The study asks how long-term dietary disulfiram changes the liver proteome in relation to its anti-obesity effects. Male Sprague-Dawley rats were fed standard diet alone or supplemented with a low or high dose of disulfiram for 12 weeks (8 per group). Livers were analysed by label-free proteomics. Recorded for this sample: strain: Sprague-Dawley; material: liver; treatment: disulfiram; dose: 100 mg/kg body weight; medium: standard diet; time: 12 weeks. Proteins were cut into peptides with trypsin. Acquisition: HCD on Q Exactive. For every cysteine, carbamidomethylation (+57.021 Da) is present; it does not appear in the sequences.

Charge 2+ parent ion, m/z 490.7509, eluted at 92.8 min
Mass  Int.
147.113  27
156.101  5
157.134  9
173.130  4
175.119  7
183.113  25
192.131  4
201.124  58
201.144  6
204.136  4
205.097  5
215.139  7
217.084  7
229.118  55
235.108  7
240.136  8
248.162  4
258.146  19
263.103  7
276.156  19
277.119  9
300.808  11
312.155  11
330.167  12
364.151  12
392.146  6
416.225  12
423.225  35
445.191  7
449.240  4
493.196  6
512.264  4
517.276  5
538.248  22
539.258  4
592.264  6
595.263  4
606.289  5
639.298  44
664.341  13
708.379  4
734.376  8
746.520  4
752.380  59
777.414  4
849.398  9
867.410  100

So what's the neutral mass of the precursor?
Taking the proton mass 1.00728 off the m/z and then multiplying by 2 gives 979.487 Da.

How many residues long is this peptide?
Number of residues: 8.

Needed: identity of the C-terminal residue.
Lysine, symbol K.

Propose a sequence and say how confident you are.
{"IDLTDFEK": "99%"}

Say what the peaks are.
147.113 y1, 276.156 y2, 423.225 y3, 538.248 y4, 639.298 y5, 752.380 y6, 867.410 y7, 229.118 b2, 258.146 y2-18, 734.376 y6-18, 849.398 y7-18, 201.124 a2, 215.139 LT internal, 217.084 TD internal, 235.108 DF-28 internal, 263.103 DF internal, 277.119 FE internal, 312.155 DLT-18 internal, 330.167 DLT internal, 364.151 TDF internal, 392.146 DFE internal, 445.191 DLTD internal, 493.196 TDFE internal

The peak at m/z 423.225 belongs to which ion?
It is y3 at m/z 423.225: the last 3 residues (FEK), charge 1+.